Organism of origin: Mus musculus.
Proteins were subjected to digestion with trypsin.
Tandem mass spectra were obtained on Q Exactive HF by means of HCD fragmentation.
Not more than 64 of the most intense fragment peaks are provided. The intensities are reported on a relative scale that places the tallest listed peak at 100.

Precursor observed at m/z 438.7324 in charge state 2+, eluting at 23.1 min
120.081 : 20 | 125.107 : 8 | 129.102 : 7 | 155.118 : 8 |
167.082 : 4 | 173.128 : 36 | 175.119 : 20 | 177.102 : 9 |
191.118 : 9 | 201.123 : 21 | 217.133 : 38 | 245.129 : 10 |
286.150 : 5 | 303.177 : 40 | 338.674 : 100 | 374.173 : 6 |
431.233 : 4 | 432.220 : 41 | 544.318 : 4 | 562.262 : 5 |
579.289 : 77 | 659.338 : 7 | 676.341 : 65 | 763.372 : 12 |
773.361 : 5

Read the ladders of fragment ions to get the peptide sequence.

Converting the precursor at m/z 438.7324 (2+) to neutral mass gives 875.450 Da.

y-ion ladder, read starting at the C-terminus, from H2O plus a proton (19.018):
y1 175.119: +156.101 = R
y2 303.177: +128.058 = Q
y3 432.220: +129.043 = E
y4 579.289: +147.069 = F
y5 676.341: +97.052 = P
y6 763.372: +87.031 = S
From the end of the y ladder to the whole peptide (MH+): 113.09 = L/I

The spectrum matches LSPFEQR, whose calculated mass is 875.450 Da. Caveat: nothing in these steps tells L from I.

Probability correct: 99%
Fragment assignments: 338.674 = y5²⁺ | 579.289 = y4 | 676.341 = y5 | 432.220 = y3 | 303.177 = y2 | 217.133 = internal PF-CO | 173.128 = a2 | 201.123 = b2 | 175.119 = y1 | 120.081 = imm(F) | 763.372 = y6 | 245.129 = internal PF | 374.173 = internal PFE | 286.150 = y2-NH3 | 562.262 = y4-NH3